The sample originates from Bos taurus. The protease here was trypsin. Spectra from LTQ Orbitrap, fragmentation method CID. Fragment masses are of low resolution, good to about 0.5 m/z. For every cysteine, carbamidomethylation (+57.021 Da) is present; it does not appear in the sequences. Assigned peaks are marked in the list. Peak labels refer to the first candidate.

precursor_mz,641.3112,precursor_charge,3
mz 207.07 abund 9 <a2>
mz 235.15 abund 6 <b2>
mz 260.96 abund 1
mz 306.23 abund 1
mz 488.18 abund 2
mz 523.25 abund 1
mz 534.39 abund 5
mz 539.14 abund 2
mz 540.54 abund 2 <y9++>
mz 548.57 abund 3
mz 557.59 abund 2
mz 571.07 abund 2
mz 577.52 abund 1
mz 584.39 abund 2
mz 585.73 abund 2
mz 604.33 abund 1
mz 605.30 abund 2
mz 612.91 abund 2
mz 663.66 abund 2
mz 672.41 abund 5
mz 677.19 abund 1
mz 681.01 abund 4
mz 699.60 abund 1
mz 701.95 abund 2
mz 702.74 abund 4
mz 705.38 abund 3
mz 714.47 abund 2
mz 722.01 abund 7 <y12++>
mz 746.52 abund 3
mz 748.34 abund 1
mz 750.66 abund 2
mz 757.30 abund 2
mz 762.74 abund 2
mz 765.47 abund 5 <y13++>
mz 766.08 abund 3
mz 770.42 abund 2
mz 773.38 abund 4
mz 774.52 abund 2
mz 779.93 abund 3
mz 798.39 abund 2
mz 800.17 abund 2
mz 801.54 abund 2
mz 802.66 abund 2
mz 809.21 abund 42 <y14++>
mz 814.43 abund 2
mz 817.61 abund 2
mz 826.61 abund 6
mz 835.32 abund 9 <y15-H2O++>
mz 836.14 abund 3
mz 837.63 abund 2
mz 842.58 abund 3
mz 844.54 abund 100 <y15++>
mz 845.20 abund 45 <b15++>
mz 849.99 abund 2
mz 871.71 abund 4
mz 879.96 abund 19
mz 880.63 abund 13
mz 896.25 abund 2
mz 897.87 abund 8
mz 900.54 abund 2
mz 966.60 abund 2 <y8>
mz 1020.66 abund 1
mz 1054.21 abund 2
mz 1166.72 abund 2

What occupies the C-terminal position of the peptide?
Lysine [K].

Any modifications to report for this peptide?
No modification to report.

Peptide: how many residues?
A total of 17 residues.

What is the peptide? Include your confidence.
YAASSYLSLTDSDWKSK (confidence 0.99)

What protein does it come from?
Ig-like domain-containing protein (A0A3Q1LT19), residues 66 to 82 (not unique: other genes encoding it, 1).

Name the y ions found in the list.
y8, y9, y12, y13, y14 and y15.